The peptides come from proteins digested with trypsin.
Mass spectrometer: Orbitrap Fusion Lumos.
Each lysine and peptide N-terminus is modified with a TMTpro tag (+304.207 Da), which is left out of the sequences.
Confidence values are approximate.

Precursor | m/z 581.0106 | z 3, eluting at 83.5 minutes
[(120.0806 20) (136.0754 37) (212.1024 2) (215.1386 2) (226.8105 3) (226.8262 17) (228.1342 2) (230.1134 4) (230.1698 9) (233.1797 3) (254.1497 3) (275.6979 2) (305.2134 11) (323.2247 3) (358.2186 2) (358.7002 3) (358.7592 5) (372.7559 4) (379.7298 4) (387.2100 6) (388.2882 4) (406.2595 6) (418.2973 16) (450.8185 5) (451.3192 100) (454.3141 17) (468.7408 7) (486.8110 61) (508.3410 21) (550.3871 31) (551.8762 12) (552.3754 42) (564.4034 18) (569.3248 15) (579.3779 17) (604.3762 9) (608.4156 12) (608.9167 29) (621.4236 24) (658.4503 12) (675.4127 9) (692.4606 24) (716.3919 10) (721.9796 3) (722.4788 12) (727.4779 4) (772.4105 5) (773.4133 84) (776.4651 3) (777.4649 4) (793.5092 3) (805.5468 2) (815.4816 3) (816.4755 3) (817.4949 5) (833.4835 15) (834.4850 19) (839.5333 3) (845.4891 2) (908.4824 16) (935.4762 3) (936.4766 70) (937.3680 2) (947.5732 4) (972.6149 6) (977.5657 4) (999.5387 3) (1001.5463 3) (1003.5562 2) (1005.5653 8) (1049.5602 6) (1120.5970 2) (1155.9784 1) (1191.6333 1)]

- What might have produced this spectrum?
  1. TYFGYLAAVK	0.99

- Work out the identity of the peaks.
  120.0806 -> imm. F, 136.0754 -> imm. Y, 275.6979 -> y2(2+), 305.2134 -> cleaved tag, 406.2595 -> b1, 451.3192 -> y1, 550.3871 -> y2, 569.3248 -> b2, 621.4236 -> y3, 692.4606 -> y4, 716.3919 -> b3, 773.4133 -> b4, 805.5468 -> y5, 908.4824 -> a5, 936.4766 -> b5, 1049.5602 -> b6, 1120.5970 -> b7, 1191.6333 -> b8

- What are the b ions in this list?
  b1, b2, b3, b4, b5, b6, b7 and b8.